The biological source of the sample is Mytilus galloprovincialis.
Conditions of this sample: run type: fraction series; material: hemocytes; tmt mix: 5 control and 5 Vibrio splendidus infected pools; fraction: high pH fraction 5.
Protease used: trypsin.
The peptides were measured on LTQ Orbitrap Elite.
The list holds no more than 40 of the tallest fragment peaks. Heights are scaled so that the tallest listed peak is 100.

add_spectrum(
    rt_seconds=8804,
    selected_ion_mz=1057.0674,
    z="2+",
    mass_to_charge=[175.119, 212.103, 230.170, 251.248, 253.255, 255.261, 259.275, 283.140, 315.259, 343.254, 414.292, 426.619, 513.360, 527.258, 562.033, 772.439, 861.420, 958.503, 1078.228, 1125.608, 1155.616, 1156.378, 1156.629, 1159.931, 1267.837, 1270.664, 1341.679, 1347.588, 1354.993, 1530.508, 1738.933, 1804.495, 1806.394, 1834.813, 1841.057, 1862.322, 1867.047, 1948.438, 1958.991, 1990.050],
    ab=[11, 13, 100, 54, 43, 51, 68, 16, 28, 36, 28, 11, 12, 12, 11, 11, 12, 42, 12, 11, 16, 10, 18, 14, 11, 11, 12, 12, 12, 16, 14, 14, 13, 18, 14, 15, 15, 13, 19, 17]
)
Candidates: {"(+229.16)-IAVGSDADIVVWNPNASR": "fairly confident"}
Precursor mass error: +1.7 ppm
Bond coverage: 7 of 17
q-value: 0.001
Source protein: dihydropyrimidinase (MGAL_10B083983, A0A8B6H9E3)
Residues: 445-462
Measured neutral mass: 2112.120 Da
Order not fixed by the main ion series: G4-D6, I9-S17
Fragment annotation: [(175.12, "y1"), (230.17, "tag ion"), (283.14, "int(PNA)"), (315.26, "a1"), (343.25, "b1"), (414.29, "b2"), (513.36, "b3"), (527.26, "y5-NH3"), (772.44, "b6"), (958.50, "b8"), (1155.62, "y10"), (1156.63, "y10 isotope"), (1270.66, "y11"), (1341.68, "y12")]